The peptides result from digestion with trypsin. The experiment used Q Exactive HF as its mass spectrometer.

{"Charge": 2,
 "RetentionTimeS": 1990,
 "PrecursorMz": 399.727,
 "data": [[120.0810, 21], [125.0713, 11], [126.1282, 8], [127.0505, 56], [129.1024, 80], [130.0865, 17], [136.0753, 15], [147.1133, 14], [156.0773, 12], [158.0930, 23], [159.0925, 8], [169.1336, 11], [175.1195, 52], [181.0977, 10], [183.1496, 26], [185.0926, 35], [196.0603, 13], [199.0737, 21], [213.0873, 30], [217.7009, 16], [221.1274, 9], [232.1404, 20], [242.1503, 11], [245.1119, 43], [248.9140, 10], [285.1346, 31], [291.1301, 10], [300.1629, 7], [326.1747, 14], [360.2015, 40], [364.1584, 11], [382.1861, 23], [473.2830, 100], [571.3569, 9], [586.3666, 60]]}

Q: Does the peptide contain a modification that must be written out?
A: No, there is none to report.

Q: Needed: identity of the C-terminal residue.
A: Arginine, symbol R.

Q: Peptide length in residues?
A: Its length is 7 residues.

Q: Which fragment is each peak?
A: y1 +R = 175.1195, y2 +G = 232.1404, y3 +Q = 360.2015, y4 +L = 473.2830, y5 +L = 586.3666, b2 +DP = 213.0873, b3 +L = 326.1747, y1-NH3 = 158.0930, a2 = 185.0926, internal-LQ = 242.1503

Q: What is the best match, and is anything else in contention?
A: DPLLQGR
Confidence: 0.95

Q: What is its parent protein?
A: Catalase R (catR, P55303, Aspergillus niger), residues 382 to 388 (shared; other genes: 20).

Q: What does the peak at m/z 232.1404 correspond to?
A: The signal at m/z 232.1404 is annotated y2: the last 2 residues (GR), charge 1+.

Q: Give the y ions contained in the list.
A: y1, y2, y3, y4 and y5.